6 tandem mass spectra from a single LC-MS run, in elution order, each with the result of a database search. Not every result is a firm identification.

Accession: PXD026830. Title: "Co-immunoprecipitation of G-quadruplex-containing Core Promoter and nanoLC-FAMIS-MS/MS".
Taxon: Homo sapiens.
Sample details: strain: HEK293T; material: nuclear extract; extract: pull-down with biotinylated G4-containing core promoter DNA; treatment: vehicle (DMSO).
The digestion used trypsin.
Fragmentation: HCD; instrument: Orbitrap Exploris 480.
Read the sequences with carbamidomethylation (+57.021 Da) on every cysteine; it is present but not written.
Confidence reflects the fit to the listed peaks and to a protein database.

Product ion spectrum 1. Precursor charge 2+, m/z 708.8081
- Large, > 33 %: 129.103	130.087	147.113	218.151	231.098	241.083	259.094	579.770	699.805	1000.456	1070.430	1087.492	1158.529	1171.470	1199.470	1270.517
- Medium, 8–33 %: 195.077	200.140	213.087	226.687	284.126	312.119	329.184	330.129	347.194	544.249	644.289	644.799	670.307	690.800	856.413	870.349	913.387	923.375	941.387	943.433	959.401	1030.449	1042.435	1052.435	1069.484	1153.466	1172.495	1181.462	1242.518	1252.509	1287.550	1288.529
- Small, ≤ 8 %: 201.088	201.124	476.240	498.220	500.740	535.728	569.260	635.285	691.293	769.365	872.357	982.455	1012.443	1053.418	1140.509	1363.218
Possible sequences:
1) EEASGSSVTAEEAK + a sodium ion in place of a proton (+21.982 Da) (site open) (0.90)
Fragment annotation: 129.103 is y1-18, 130.087 is y1-17, 147.113 is y1, 200.140 is y2-18, 201.088 is internal EA, 201.124 is y2-17, 218.151 is y2, 231.098 is a2, 241.083 is b2-18, 259.094 is b2, 312.119 is b3-18, 329.184 is y3-18, 330.129 is b3, 347.194 is y3, 498.220 is y4, 500.740 is y10^2, 535.728 is y11-17^2, 544.249 is y11^2, 569.260 is y5, 579.770 is y12^2, 635.285 is y13-18^2, 644.289 is y13^2, 670.307 is y6, 699.805 is parent-18^2, 769.365 is y7, 856.413 is y8, 943.433 is y9, 982.455 is y10-18, 1000.456 is y10, 1042.435 is a11, 1052.435 is b11-18, 1069.484 is y11-18, 1070.430 is b11, 1087.492 is y11, 1140.509 is y12-18, 1158.529 is y12, 1171.470 is a12, 1181.462 is b12-18, 1199.470 is b12, 1242.518 is a13, 1252.509 is b13-18, 1270.517 is b13

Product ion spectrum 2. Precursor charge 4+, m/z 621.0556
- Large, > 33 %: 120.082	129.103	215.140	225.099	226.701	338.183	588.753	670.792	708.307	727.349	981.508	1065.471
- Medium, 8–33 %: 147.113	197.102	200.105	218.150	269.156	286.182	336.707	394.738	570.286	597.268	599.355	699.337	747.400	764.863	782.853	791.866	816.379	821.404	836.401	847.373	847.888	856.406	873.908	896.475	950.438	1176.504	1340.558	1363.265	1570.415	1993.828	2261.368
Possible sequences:
1) KKDQVTAQEIFQDNHEDGPT(-18.01)AK (0.50)
2) KKDQVTAQEIFQDNHED(-18.01)GPTAK (0.30)
Fragment annotation (top candidate): 120.082 is immonium F, 129.103 is b2^2, 147.113 is y1, 200.105 is internal AQ, 218.150 is y2, 570.286 is y6, 588.753 is y11-17^2, 597.268 is y11^2, 599.355 is b5, 670.792 is y12^2, 699.337 is y7, 727.349 is y13^2, 782.853 is y14-18^2, 791.866 is y14^2, 836.401 is y8, 847.373 is y15-17^2, 950.438 is y9, 1065.471 is y10, 1176.504 is y11-17

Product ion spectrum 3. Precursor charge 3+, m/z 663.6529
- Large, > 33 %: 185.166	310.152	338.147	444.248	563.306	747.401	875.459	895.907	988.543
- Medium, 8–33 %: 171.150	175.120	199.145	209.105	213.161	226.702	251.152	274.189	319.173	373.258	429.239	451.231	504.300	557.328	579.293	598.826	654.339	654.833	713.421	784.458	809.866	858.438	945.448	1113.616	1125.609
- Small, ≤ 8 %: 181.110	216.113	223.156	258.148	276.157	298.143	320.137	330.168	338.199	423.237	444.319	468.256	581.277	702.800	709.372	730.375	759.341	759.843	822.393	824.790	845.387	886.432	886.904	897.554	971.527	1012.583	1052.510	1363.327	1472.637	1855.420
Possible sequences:
1) VVTATLWGEDADKFDGSR with a sodium ion in place of a proton (+21.982 Da) (unlocalised) (0.90)
Fragment annotation: 171.150 is a2, 175.120 is y1, 199.145 is b2, 319.173 is y3, 581.277 is y5, 702.800 is y12^2, 709.372 is y6, 759.341 is y13^2, 759.843 is y13^2 13C, 809.866 is y14^2, 845.387 is y15^2, 886.904 is y16-18^2, 895.907 is y16^2, 945.448 is y17^2

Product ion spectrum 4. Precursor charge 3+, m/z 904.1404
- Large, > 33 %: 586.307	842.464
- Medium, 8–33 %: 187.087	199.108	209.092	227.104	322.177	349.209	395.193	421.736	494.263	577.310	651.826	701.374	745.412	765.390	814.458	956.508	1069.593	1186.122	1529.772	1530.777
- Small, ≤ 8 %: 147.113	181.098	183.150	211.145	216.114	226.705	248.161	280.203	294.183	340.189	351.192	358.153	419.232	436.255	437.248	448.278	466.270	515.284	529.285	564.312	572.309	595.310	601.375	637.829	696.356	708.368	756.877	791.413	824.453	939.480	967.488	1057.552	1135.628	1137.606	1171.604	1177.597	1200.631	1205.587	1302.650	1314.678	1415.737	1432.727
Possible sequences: none found

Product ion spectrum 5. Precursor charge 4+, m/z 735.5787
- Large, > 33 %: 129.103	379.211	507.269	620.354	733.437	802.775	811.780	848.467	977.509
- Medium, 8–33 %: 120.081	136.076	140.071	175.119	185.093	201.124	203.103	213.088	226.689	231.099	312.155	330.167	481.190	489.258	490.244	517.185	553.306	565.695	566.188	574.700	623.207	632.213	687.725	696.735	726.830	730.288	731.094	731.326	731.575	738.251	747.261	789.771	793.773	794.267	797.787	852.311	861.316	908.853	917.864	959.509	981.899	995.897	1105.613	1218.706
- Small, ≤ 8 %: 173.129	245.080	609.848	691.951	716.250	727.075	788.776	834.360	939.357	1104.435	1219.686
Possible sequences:
1) ETVYCLNDDDETEVLKEDIIQGFR + a calcium ion in place of two protons (+37.947 Da) (site open) (0.40)
Fragment annotation: 120.081 is immonium F, 136.076 is immonium Y, 173.129 is internal TV-28, 175.119 is y1, 201.124 is internal TV, 203.103 is a2, 213.088 is b2-18, 231.099 is b2, 245.080 is internal DE, 312.155 is b3-18, 330.167 is b3, 379.211 is y3, 489.258 is y8^2, 490.244 is y4-17, 507.269 is y4, 553.306 is y9^2, 609.848 is y10^2, 620.354 is y5, 731.326 is parent-17^4, 731.575 is parent-17^4 13C, 733.437 is y6, 848.467 is y7, 977.509 is y8, 981.899 is b16^2, 1105.613 is y9

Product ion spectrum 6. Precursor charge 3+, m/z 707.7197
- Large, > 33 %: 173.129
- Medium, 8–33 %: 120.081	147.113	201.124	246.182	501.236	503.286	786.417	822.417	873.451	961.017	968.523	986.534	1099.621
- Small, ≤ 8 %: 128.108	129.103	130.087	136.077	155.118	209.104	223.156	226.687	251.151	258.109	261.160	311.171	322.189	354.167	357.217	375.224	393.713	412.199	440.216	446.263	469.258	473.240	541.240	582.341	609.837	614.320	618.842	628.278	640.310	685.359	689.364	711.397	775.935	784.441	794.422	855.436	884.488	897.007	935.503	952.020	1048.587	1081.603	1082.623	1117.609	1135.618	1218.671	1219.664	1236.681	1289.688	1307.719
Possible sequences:
1) SLQ(-17.03)ELFLAHILSPWGAEVK (0.25)
Fragment annotation: 120.081 is immonium F, 129.103 is y1-18, 130.087 is y1-17, 147.113 is y1, 173.129 is a2, 201.124 is b2, 209.104 is internal AH, 223.156 is internal HI-28, 246.182 is y2, 251.151 is internal HI, 258.109 is internal GAE, 261.160 is internal LF, 322.189 is internal LAH, 354.167 is internal LQ(-17.03)E, 357.217 is y3-18, 375.224 is y3, 393.713 is y7^2, 412.199 is internal PWGA, 446.263 is y4, 469.258 is internal FLAH, 501.236 is internal Q(-17.03)ELF, 503.286 is y5, 541.240 is internal PWGAE, 609.837 is y11-18^2, 618.842 is y11^2, 640.310 is internal PWGAEV, 689.364 is y6, 784.441 is y14^2, 786.417 is y7, 855.436 is y8-18, 873.451 is y8, 952.020 is y17-18^2, 961.017 is y17^2, 968.523 is y9-18, 986.534 is y9, 1081.603 is y10-18, 1099.621 is y10, 1117.609 is b10-18, 1135.618 is b10, 1218.671 is y11-18, 1219.664 is y11-18 13C, 1236.681 is y11, 1307.719 is y12